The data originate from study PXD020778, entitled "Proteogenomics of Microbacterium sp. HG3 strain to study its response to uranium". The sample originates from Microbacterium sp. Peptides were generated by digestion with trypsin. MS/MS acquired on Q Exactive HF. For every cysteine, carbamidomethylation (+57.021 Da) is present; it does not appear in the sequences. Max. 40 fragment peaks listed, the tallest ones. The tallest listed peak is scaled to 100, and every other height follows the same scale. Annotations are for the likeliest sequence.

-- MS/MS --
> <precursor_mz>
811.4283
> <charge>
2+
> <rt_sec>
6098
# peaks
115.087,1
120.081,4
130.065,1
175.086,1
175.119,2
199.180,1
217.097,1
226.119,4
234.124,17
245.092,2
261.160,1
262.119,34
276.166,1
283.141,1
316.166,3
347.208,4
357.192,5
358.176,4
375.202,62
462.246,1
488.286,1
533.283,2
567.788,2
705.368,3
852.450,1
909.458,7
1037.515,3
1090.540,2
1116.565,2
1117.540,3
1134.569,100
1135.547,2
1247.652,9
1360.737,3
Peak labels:
| m/z | ion |
|---|---|
| 175.119 | y1+ |
| 276.166 | y2+ |
| 462.246 | y3+ |
| 533.283 | y4+ |
| 705.368 | y6+ |
| 909.458 | y8+ |
| 1037.515 | y9+ |
| 1134.569 | y10+ |
| 567.788 | y10++ |
| 1247.652 | y11+ |
| 1360.737 | y12+ |
| 262.119 | b2+ |
| 375.202 | b3+ |
| 488.286 | b4+ |
| 1116.565 | y10-H2O+ |
| 1117.540 | y10-NH3+ |
| 245.092 | b2-NH3+ |
| 357.192 | b3-H2O+ |
| 358.176 | b3-NH3+ |
| 234.124 | a2+ |
| 347.208 | a3+ |
| 226.119 | int(PQ) |
| 261.160 | int(FL) |
| 283.141 | int(PQG) |
| 120.081 | immonium F |
Assignment: NFLIPQGFATAWTR, 0.99
Modifications: none | Calculated monoisotopic mass: 1620.8413 Da | Error: +0.5 ppm | Matched intensity: 95%